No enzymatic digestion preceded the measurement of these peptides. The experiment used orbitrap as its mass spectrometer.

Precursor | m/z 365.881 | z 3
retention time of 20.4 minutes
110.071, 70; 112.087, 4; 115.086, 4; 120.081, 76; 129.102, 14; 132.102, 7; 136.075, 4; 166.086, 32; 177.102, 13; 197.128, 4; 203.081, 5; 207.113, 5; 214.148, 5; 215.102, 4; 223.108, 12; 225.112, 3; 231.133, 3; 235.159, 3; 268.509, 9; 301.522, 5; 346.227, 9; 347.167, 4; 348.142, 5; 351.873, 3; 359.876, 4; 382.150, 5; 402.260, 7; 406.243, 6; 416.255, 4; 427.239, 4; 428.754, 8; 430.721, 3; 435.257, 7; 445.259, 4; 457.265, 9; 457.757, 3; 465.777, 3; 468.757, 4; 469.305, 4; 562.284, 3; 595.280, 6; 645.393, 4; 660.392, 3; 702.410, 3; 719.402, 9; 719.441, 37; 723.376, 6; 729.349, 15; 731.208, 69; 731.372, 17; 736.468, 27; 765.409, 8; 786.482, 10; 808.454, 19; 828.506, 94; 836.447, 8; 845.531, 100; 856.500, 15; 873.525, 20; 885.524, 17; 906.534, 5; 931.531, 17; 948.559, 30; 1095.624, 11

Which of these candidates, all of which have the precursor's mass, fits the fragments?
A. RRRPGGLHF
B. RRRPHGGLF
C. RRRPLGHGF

RRRPLGHGF, listed as C. The number of matched b and y ions is 4 for A, 4 for B and 7 for C.

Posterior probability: 0.98
Peak annotations: a_7 = 845.531; Imm-F = 120.081; Imm-H = 110.071; b_6-NH3 = 719.441; y_1 = 166.086; b_6 = 736.468; b_7 = 873.525; b_7-NH3 = 856.500; y_2 = 223.108; p = 1095.624; b_8-NH3++ = 457.265; b_7-NH3++ = 428.754; b_3 = 469.305; Imm-R-NH3 = 112.087; p-H2O+++ = 359.876; b_8++ = 465.777; b_3++ = 235.159